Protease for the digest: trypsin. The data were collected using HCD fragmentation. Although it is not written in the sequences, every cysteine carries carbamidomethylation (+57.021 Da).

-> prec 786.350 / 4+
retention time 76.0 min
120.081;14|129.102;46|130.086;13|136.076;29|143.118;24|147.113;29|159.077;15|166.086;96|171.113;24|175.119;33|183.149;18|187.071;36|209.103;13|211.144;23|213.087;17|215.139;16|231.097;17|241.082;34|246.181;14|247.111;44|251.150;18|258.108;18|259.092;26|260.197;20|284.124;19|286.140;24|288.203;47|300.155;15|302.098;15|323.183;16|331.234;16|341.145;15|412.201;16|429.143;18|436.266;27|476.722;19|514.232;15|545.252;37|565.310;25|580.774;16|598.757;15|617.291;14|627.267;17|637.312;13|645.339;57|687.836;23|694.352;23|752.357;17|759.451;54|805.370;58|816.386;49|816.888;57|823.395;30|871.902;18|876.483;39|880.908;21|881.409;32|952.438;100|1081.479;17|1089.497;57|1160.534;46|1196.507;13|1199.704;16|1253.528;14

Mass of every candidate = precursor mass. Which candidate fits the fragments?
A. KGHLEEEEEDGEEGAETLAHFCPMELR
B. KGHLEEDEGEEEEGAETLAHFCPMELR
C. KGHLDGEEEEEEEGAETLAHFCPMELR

KGHLEEEEEDGEEGAETLAHFCPMELR, choice A. b and y ions matched to peaks: 26 for A, 21 for B and 19 for C.

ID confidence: almost certain
Ions assigned: 120.081 (imm. F), 159.077 (int(GE-CO)), 175.119 (y1), 187.071 (int(GE)), 209.103 (int(AH)), 213.087 (int(ET-H2O)), 215.139 (int(TL)), 231.097 (int(ET)), 241.082 (int(EE-H2O)), 251.150 (int(HL)), 258.108 (int(EGA)), 259.092 (int(EE)), 288.203 (y2), 302.098 (int(EDG)), 323.183 (b3), 412.201 (b7++), 436.266 (b4), 476.722 (b8++), 545.252 (y8++), 565.310 (b5), 580.774 (y9++), 598.757 (b10++), 627.267 (b11++), 637.312 (y10++), 645.339 (y5), 687.836 (y11++), 694.352 (b6), 752.357 (y12++), 805.370 (y6), 816.386 (y14++), 816.888 (y14++ 13C), 823.395 (b7), 871.902 (y15-H2O++), 880.908 (y15++), 881.409 (y15++ 13C), 952.438 (b8), 1081.479 (b9), 1089.497 (y8), 1160.534 (y9), 1196.507 (b10), 1253.528 (b11)